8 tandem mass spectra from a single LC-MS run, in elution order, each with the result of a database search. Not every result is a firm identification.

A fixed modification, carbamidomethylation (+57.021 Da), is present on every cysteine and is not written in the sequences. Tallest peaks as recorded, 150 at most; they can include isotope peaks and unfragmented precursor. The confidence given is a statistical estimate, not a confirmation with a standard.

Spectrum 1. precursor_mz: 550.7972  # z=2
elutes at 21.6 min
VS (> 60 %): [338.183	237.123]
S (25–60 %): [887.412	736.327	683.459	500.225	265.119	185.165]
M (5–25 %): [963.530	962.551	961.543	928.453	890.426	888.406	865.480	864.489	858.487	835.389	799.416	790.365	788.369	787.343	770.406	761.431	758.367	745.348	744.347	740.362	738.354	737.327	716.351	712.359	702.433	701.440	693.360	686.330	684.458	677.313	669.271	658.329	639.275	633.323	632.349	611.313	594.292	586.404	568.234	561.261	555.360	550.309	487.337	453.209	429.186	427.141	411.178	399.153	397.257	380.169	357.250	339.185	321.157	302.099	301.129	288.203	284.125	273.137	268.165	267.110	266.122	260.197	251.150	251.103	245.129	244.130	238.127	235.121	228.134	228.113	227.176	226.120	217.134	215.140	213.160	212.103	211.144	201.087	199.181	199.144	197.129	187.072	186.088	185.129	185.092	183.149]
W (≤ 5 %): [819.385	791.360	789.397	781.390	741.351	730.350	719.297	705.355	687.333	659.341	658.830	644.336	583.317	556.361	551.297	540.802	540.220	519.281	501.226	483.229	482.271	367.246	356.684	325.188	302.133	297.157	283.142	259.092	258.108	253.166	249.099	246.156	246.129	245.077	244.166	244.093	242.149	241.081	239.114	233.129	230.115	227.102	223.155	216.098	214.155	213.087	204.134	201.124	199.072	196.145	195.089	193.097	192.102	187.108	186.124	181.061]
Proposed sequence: HYQAPFPLK
Confidence: 0.75
Assignments: 260.197 [y2], 357.250 [y3], 963.530 [y8], 482.271 [y8^2+], 301.129 [b2], 429.186 [b3], 500.225 [b4], 744.347 [b6], 411.178 [b3-H2O], 273.137 [a2], 716.351 [a6], 302.133 [b2 13C], 501.226 [b4 13C], 745.348 [b6 13C]

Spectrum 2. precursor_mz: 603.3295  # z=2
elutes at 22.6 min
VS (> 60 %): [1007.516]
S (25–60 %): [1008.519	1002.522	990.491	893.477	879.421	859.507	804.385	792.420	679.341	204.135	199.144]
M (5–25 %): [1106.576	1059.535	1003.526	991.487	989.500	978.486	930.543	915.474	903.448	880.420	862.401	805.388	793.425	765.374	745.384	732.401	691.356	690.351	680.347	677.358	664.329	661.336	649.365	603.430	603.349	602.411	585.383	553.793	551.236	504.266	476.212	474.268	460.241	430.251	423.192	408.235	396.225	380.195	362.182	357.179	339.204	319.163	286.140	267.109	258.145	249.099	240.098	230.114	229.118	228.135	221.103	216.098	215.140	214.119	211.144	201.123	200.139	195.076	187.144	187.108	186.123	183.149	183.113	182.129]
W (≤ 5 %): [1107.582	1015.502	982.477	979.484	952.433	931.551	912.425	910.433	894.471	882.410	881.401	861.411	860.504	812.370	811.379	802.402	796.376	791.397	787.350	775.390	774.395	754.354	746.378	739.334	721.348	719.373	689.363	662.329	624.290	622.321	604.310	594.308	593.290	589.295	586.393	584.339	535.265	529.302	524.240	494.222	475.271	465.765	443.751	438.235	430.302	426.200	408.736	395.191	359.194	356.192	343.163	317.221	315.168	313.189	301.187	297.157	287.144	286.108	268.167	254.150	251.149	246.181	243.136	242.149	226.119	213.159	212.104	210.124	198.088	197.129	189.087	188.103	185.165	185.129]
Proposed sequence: none found

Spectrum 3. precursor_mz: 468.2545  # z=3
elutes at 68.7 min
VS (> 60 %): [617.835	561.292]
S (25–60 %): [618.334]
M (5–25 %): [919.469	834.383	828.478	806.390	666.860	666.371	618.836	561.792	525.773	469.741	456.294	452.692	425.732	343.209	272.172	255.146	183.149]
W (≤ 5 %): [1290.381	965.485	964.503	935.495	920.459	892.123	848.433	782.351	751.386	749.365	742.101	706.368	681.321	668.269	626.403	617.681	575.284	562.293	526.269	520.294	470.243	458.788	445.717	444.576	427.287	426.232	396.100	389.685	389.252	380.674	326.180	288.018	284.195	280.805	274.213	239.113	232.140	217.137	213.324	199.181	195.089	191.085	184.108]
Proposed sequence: APLAAEAMGIIAPR + a sodium ion in place of a proton (+21.982 Da) (site open)
Confidence: 0.90
Assignments: 272.172 [y2], 343.209 [y3], 456.294 [y4], 626.403 [y6], 828.478 [y8], 525.773 [y10^2+], 561.292 [y11^2+], 617.835 [y12^2+], 444.576 [y13^3+], 575.284 [b6], 834.383 [b9], 255.146 [y2-NH3], 326.180 [y3-NH3], 806.390 [a9], 561.792 [y11^2+ 13C], 562.293 [y11^2+ 13C2], 618.334 [y12^2+ 13C], 618.836 [y12^2+ 13C2]

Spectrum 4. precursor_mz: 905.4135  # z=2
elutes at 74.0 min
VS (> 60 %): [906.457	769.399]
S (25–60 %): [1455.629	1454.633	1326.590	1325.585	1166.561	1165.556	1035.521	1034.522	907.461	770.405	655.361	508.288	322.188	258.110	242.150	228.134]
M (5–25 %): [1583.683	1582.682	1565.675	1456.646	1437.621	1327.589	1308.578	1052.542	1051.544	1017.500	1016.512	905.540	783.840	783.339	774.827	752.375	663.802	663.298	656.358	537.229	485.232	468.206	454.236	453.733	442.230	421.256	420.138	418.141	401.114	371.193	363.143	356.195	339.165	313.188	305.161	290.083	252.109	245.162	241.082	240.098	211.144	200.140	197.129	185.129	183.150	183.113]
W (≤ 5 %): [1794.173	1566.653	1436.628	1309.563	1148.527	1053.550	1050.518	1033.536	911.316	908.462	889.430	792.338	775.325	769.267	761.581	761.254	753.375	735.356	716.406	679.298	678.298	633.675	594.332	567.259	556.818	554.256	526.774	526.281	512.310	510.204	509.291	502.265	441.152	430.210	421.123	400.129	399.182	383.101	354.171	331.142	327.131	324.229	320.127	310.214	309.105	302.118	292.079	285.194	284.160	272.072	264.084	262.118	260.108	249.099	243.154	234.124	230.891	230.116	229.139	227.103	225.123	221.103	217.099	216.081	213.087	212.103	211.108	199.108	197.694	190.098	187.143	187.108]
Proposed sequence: (carb)-ALQECMQHNFSVFR
Confidence: 0.85
Explained intensity: 65%; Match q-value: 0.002
Assignments: 322.188 [y2], 421.256 [y3], 508.288 [y4], 655.361 [y5], 769.399 [y6], 453.733 [y7^2+], 1034.522 [y8], 1165.556 [y9], 1325.585 [y10], 663.298 [y10^2+], 1454.633 [y11], 1582.682 [y12], 228.134 [b2], 356.195 [b3], 485.232 [b4], 305.161 [y2-NH3], 752.375 [y6-NH3], 889.430 [y7-NH3], 1016.512 [y8-H2O], 1017.500 [y8-NH3], 1148.527 [y9-NH3], 1436.628 [y11-H2O], 1565.675 [y12-NH3], 783.339 [y12-NH3^2+], 339.165 [b3-NH3], 468.206 [b4-NH3], 200.140 [a2], 187.108 [internal-SV], 230.116 [internal-QE-CO], 234.124 [internal-NF-CO], 240.098 [internal-QE-H2O], 242.150 [internal-LQ], 252.109 [internal-HN], 258.110 [internal-QE], 260.108 [internal-MQ], 262.118 [internal-NF], 264.084 [internal-CM-CO], 292.079 [internal-CM], 371.193 [internal-LQE], 400.129 [internal-QEC-H2O], 418.141 [internal-QEC], 420.138 [internal-CMQ], 421.123 [internal-ECM], 229.139 [b2 13C], 243.154 [internal-LQ 13C], 454.236 [y7^2+ 13C], 509.291 [y4 13C], 663.802 [y10^2+ 13C], 753.375 [y6-NH3 13C], 770.405 [y6 13C], 783.840 [y12-NH3^2+ 13C], 1035.521 [y8 13C], 1166.561 [y9 13C], 1326.590 [y10 13C], 1327.589 [y10 13C2], 1455.629 [y11 13C], 1583.683 [y12 13C]

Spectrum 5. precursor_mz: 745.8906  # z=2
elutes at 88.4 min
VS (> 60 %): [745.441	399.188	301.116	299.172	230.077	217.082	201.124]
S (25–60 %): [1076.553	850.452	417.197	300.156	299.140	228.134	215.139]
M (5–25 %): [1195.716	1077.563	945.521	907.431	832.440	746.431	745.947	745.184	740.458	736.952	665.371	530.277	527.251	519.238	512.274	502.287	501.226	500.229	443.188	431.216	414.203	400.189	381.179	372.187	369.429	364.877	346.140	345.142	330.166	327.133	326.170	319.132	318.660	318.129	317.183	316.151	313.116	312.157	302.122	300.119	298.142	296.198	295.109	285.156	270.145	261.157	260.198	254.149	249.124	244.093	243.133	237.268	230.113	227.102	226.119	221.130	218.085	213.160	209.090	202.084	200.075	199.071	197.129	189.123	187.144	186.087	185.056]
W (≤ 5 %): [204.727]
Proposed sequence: DNALMLSLLEENK with an M+1 precursor
Confidence: 0.90
Explained intensity: 28%; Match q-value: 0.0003
Assignments: 261.157 [y2], 519.238 [y4], 832.440 [y7], 945.521 [y8], 1076.553 [y9], 230.077 [b2], 301.116 [b3], 414.203 [b4], 372.187 [y3-H2O], 501.226 [y4-H2O], 530.277 [y9-NH3^2+], 202.084 [a2], 299.172 [internal-NAL], 302.122 [b3 13C], 1077.563 [y9 13C]

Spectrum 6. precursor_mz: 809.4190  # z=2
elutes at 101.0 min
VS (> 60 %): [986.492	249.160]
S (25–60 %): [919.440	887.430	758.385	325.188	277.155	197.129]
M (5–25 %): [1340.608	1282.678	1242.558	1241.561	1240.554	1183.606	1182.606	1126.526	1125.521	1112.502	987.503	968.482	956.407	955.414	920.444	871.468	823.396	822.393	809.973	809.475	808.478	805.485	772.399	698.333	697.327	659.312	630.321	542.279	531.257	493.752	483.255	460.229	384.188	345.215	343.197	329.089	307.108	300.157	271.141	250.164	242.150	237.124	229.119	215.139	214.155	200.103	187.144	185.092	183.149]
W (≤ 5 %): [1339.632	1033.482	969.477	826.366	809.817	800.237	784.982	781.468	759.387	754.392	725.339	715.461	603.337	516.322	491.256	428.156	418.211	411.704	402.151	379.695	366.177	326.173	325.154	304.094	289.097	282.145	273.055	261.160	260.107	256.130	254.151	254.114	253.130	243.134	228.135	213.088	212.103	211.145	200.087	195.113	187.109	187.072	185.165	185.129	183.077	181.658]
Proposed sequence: VPGTQFQLDPVQAAF
Confidence: 0.98
Explained intensity: 33%; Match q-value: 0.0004
Assignments: 237.124 [y2], 197.129 [b2], 254.151 [b3], 483.255 [b5], 630.321 [b6], 758.385 [b7], 871.468 [b8], 986.492 [b9], 1182.606 [b11], 418.211 [y4-H2O], 968.482 [b9-H2O], 256.130 [internal-PGT], 271.141 [internal-QAA], 325.188 [internal-PVQ], 326.173 [internal-LDP], 384.188 [internal-PGTQ], 531.257 [internal-PGTQF], 659.312 [internal-PGTQFQ], 759.387 [b7 13C], 969.477 [b9-H2O 13C], 987.503 [b9 13C], 1183.606 [b11 13C]

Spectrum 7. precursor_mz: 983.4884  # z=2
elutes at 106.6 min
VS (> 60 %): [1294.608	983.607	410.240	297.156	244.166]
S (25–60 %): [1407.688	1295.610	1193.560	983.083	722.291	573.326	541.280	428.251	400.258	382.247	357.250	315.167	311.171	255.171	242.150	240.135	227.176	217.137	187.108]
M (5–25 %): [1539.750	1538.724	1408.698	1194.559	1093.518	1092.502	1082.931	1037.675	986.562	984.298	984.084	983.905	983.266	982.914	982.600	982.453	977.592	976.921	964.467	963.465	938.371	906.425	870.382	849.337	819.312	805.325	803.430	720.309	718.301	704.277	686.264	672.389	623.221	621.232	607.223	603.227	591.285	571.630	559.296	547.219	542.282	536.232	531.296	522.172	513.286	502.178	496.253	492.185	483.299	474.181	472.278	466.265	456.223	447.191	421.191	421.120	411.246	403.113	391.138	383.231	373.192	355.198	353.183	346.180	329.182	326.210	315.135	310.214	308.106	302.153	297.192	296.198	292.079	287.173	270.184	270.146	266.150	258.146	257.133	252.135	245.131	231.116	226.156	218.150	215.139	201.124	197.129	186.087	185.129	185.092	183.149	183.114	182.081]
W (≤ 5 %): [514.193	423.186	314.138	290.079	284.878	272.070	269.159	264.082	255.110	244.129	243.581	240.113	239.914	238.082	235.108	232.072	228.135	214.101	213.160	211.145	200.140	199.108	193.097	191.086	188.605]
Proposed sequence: SVAGLMITTECMVTDLPK
Confidence: 0.99
Explained intensity: 53%; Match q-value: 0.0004
Assignments: 244.166 [y2], 357.250 [y3], 472.278 [y4], 573.326 [y5], 672.389 [y6], 803.430 [y7], 963.465 [y8], 1092.502 [y9], 1193.560 [y10], 1407.688 [y12], 1538.724 [y13], 187.108 [b2], 258.146 [b3], 315.167 [b4], 428.251 [b5], 559.296 [b6], 226.156 [y2-H2O], 240.135 [b3-H2O], 297.156 [b4-H2O], 410.240 [b5-H2O], 541.280 [b6-H2O], 287.173 [a4], 400.258 [a5], 531.296 [a6], 183.114 [internal-VT-H2O], 183.149 [internal-LP-CO], 197.129 [internal-IT-H2O], 201.124 [internal-VT], 211.145 [internal-LP], 215.139 [internal-IT], 217.137 [internal-LM-CO], 228.135 [internal-VAG], 231.116 [internal-MV], 242.150 [internal-AGL], 245.131 [internal-LM], 264.082 [internal-CM-CO], 272.070 [internal-EC-H2O], 290.079 [internal-EC], 292.079 [internal-CM], 302.153 [internal-GLM], 346.180 [internal-MIT], 373.192 [internal-AGLM], 403.113 [internal-ECM-H2O], 421.120 [internal-ECM], 447.191 [internal-MVTD], 522.172 [internal-TECM], 411.246 [b5-H2O 13C], 542.282 [b6-H2O 13C], 964.467 [y8 13C], 1194.559 [y10 13C], 1408.698 [y12 13C]

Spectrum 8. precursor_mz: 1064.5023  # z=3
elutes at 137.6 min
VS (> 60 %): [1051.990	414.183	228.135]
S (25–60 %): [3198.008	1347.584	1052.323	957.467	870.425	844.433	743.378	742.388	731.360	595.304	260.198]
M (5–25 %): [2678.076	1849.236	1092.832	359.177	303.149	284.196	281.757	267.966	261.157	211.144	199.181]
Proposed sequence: INLPGMQFGLIWDGDSVETCSGAFGDYLK with an M+1 precursor
Confidence: 0.90
Explained intensity: 54%; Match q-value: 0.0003
Assignments: 260.198 [y2], 595.304 [y5], 742.388 [y6], 870.425 [y8], 957.467 [y9], 1347.584 [y12], 228.135 [b2], 211.144 [internal-LP], 284.196 [internal-GLI], 414.183 [internal-PGMQ]

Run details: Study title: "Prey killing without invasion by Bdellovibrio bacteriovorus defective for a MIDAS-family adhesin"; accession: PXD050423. Sample details: organism: Escherichia coli prey with Bdellovibrio bacteriovorus predator; strain: B. bacteriovorus HD100 Δbd0875 on E. coli S17-1; material: empty bdelloplasts enriched by Percoll gradient; genotype: predator deletion of bd0875 (MIDAS adhesin). The protein sample was treated with trypsin for digestion. Instrument: Q Exactive, HCD.